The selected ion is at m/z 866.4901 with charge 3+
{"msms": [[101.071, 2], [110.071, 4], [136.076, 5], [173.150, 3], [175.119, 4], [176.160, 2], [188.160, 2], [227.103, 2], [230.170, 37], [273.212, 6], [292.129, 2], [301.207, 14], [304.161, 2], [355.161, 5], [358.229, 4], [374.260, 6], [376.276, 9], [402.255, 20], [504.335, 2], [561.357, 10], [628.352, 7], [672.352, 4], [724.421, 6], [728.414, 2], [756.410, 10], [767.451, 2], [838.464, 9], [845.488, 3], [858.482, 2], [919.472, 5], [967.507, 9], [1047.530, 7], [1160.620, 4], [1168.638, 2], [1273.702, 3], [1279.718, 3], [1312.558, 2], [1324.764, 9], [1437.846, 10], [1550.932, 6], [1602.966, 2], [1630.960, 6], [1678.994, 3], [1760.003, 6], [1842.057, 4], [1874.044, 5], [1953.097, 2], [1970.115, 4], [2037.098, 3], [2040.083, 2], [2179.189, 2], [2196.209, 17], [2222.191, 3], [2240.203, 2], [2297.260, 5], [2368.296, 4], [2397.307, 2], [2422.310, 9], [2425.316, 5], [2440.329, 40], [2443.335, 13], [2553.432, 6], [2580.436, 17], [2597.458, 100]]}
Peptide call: [TMT6plex]-ATPEQYQILK[TMT6plex]ENYGQK[TMT6plex]
Chance of being right: 99%
Precursor error: +0.6 ppm; Share of listed intensity explained: 73%; Bond coverage: 14 of 15; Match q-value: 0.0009; Source protein: Farnesyl pyrophosphate synthase (FDPS, P14324); Location: 344-359; Organism: Homo sapiens; Observed mass: 2596.448 Da; Residues whose order the peaks leave open: P3-E4
Assigned peaks: y1 at 376.276 | y2 at 504.335 | y3 at 561.357 | y4 at 724.421 | y5 at 838.464 | y6 at 967.507 | y7 at 1324.764 | y8 at 1437.846 | y9 at 1550.932 | y10 at 1678.994 | y11 at 1842.057 | y12 at 1970.115 | y14 at 2196.209 | y15 at 2297.260 | b1 at 301.207 | b2 at 402.255 | b4 at 628.352 | b5 at 756.410 | b6 at 919.472 | b7 at 1047.530 | b8 at 1160.620 | b9 at 1273.702 | b10 at 1630.960 | b11 at 1760.003 | b12 at 1874.044 | b13 at 2037.098 | b15 at 2222.191 | y9-NH3++ at 767.451 | y12-NH3 at 1953.097 | y14-NH3 at 2179.189 | a1 at 273.212 | a2 at 374.260 | a5 at 728.414 | a10 at 1602.966 | parent at 2597.458 | internal PE at 227.103 | internal QY at 292.129 | internal PEQ at 355.161 | immonium Q at 101.071 | immonium Y at 136.076 | whole tag at 230.170

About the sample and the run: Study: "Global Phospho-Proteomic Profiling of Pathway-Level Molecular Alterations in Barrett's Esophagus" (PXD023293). Material from Homo sapiens was analysed. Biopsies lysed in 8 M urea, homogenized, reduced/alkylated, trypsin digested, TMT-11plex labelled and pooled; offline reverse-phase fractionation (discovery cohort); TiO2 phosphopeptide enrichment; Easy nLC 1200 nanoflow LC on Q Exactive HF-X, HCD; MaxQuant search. Peptides were produced with trypsin as the protease. Spectra from Q Exactive HF-X. Processing: isotope clusters collapsed and converted to charge 1; other peaks left as measured.